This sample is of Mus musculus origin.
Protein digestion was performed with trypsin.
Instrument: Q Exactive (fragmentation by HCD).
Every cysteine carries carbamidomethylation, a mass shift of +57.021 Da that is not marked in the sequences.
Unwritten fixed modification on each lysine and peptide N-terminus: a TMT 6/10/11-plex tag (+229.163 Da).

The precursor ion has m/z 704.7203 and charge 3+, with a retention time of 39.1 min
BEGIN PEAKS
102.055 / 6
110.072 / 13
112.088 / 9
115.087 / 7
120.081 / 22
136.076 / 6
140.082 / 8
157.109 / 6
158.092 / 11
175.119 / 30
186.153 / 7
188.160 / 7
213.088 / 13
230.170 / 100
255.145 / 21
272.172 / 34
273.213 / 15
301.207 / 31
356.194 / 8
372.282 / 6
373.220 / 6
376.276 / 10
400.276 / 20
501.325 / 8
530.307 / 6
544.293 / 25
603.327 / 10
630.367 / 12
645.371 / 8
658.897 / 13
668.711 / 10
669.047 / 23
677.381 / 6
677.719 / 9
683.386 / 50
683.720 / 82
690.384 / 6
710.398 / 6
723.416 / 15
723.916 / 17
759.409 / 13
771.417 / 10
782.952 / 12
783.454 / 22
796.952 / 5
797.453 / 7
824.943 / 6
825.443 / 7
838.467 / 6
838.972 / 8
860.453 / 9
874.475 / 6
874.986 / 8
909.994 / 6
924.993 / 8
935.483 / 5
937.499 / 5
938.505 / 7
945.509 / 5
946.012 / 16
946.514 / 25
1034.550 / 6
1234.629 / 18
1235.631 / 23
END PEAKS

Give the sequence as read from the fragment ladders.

Neutral precursor mass: 2111.139 Da, from m/z 704.7203 at charge 3+.

Reading from the C-terminal end, the y series starts at water plus a proton (19.018):
y1 175.119: +156.101 = R
y2 272.172: +97.053 = P
y3 373.220: +101.048 = T
MH+ - last y ion: 1738.93 = an open gap

b series, N-terminal end first, starting from the mass of a proton (1.007):
b1 301.207: +300.200 = A with the terminal +229.16
b2 400.276: +99.069 = V
b3 501.325: +101.049 = T
b4 630.367: +129.042 = E
b5 759.409: +129.042 = E
b6 860.453: +101.044 = T

Between the cleavages of b 860.453 and y 373.220, by the precursor mass: 879.48 = an open gap

What the steps support is AVTEET<gap 879.48>TPR; they leave the rest open.

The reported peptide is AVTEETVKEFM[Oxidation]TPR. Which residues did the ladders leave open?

879.48: VK[TMT6plex]EFM[Oxidation], 879.473 by calculation
Peptide mass: 2111.134 Da (calculated).

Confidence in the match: 99%
Fragment matches: Imm-E = 102.055 | Imm-R-NH3 = 112.088 | Imm-F = 120.081 | y1-H2O = 157.109 | y1-NH3 = 158.092 | y1 = 175.119 | whole tag = 230.170 | y2-NH3 = 255.145 | y2 = 272.172 | a1 = 273.213 | b1 = 301.207 | y3-NH3 = 356.194 | a2 = 372.282 | y3 = 373.220 | b2 = 400.276 | b3 = 501.325 | y5-CH4SO = 603.327 | b4 = 630.367 | y9-CH4SO++ = 645.371 | b8++ = 658.897 | y9++ = 677.381 | p-CH4SO+++ = 683.386 | p-CH4SO+++ 13C = 683.720 | b9++ = 723.416 | b9++ 13C = 723.916 | b5 = 759.409 | b10++ = 796.952 | b10++ 13C = 797.453 | b6 = 860.453